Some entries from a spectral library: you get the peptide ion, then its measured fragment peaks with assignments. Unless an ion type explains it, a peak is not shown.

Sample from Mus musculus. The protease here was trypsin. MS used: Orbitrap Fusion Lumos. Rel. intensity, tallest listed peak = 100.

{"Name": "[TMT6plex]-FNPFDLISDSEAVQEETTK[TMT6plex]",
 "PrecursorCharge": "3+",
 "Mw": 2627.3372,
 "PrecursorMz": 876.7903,
 "mz": [120.081, 199.072, 201.124, 203.066, 217.082, 230.113, 230.170, 258.109, 272.088, 288.119, 290.099, 349.245, 360.155, 376.276, 377.239, 477.324, 491.282, 578.371, 689.403, 707.414, 735.403, 818.446, 836.455, 850.430, 963.513, 1063.579, 1076.596, 1077.599, 1278.655],
 "intensity": [7.1, 3.3, 7.7, 4.4, 6.6, 3.4, 52.3, 4.4, 7.2, 5.8, 4.4, 4.5, 11.6, 44.5, 11.1, 28.0, 37.8, 21.7, 4.8, 19.5, 4.5, 5.1, 18.6, 100.0, 54.8, 4.9, 14.9, 16.7, 3.6],
 "label": ["imm(F)", "int SE-H2O", "int IS", "int SD", "int SE", "int QE-CO", "whole tag", "int QE", "int SDS-H2O", "int SEA", "int SDS", "a1", "int PFD", "y1", "b1", "y2", "b2", "y3", "y4-H2O", "y4", "b4", "y5-H2O", "y5", "b5", "b6", "y7", "b7", "b7 iso1", "b9"]}
Reliability: 0.99

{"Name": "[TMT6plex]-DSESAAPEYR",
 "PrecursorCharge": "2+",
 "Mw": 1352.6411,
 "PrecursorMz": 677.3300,
 "mz": [136.076, 158.092, 175.119, 230.170, 321.156, 338.183, 345.197, 404.234, 547.250, 561.271, 564.278, 648.305, 691.344, 719.340, 790.378, 793.382, 1009.458],
 "intensity": [34.4, 21.8, 62.2, 100.0, 14.0, 31.1, 7.5, 7.6, 13.0, 8.8, 9.2, 7.1, 11.6, 25.9, 38.5, 12.7, 14.9],
 "label": ["imm(Y)", "y1-NH3", "y1", "whole tag", "y2-NH3", "y2", "b1", "a2", "y4-NH3", "b3", "y4", "b4", "a5", "b5", "b6", "y7", "y9"]}
Reliability: 0.99

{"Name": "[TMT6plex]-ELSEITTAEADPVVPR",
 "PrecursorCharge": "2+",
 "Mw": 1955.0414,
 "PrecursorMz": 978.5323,
 "mz": [169.134, 175.119, 197.129, 230.170, 255.145, 272.172, 331.219, 359.213, 444.303, 472.297, 559.331, 567.362, 688.373, 801.458],
 "intensity": [8.5, 11.1, 13.2, 25.3, 30.2, 16.3, 7.9, 27.1, 9.5, 13.0, 9.9, 100.0, 16.6, 18.1],
 "label": ["int PV-CO", "y1", "int PV", "whole tag", "y2-NH3", "y2", "a1", "b1", "a2", "b2", "b3", "y5", "b4", "b5"]}
Reliability: 0.99

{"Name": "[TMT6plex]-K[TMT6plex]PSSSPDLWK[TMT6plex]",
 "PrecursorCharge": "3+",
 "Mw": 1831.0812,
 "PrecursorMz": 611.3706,
 "mz": [159.092, 230.170, 294.218, 342.745, 376.276, 473.293, 562.356, 579.333, 587.428, 605.691, 675.441, 790.470, 887.519, 1157.657, 1245.669],
 "intensity": [8.8, 100.0, 9.0, 5.0, 56.1, 10.7, 15.5, 30.9, 14.8, 4.1, 10.2, 5.7, 9.2, 7.3, 8.4],
 "label": ["imm(W)", "whole tag", "b1^2", "b2^2", "y1", "b5^2", "y2", "b7^2", "b1", "prec-NH3^3", "y3", "y4", "y5", "b7", "y9"]}
Reliability: 0.99

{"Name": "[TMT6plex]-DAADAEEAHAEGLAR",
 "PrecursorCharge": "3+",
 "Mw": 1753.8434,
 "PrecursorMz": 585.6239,
 "mz": [158.093, 175.119, 201.087, 209.104, 229.130, 377.205, 416.234, 416.263, 487.273, 545.305, 602.299, 616.343, 673.336, 753.402, 802.380, 824.441, 903.424, 931.422, 1002.459],
 "intensity": [11.6, 30.1, 10.3, 20.1, 11.3, 35.0, 12.6, 25.8, 14.0, 29.5, 100.0, 73.0, 23.3, 21.9, 53.2, 10.5, 9.8, 45.9, 31.2],
 "label": ["y1-NH3", "y1", "int AE", "int AH", "y2-NH3", "y7^2", "b2", "y4", "b3", "y5", "b4", "y6", "b5", "y7", "b6", "y8", "a7", "b7", "b8"]}
Reliability: 0.99